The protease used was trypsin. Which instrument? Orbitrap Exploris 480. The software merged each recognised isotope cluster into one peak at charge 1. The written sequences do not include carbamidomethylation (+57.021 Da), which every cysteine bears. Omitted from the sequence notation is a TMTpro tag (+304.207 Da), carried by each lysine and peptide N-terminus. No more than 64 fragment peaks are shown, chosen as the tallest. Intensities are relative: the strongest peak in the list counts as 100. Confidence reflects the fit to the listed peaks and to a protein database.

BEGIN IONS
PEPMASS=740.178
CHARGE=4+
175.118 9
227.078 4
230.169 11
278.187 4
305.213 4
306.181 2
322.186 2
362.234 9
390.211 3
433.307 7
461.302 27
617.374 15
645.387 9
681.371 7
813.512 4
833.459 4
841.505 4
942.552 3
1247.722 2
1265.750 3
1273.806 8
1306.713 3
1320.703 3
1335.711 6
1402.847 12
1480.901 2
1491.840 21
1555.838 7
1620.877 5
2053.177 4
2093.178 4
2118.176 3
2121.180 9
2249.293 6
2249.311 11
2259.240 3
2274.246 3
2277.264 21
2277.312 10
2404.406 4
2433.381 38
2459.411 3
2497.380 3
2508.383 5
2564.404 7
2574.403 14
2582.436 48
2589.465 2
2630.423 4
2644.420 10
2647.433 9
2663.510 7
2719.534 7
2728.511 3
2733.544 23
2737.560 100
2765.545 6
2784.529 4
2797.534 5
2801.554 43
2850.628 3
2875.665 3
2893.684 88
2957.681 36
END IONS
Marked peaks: 175.118: y1 | 305.213: tag ion | 322.186: y2 | 362.234: b1 | 433.307: a2 | 461.302: b2 | 617.374: y5-CH4SO | 645.387: b4 | 681.371: y5 | 813.512: a6 | 841.505: b6 | 1265.750: y8-CH4SO | 1273.806: b7 | 1402.847: b8 | 1491.840: y10-CH4SO | 1555.838: y10 | 1620.877: y11-CH4SO | 2053.177: y12-CH4SO | 2249.311: a13 | 2277.312: b13 | 2433.381: y16-CH4SO | 2459.411: b15-CH4SO | 2497.380: y16 | 2765.545: b17-H2O | 2957.681: precursor
Proposed peptides: {"GVPSPVKEPEKTDM(ox)VIFR": "near certain"}
Molecular formula: C115[13C]21H224N26[15N]6O37S | Share of listed intensity explained: 35% | Cleavages seen: 9 of 17 | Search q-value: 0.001 | Order taken from the database: P3-S4, P5-V6, P9-D13, M14-I16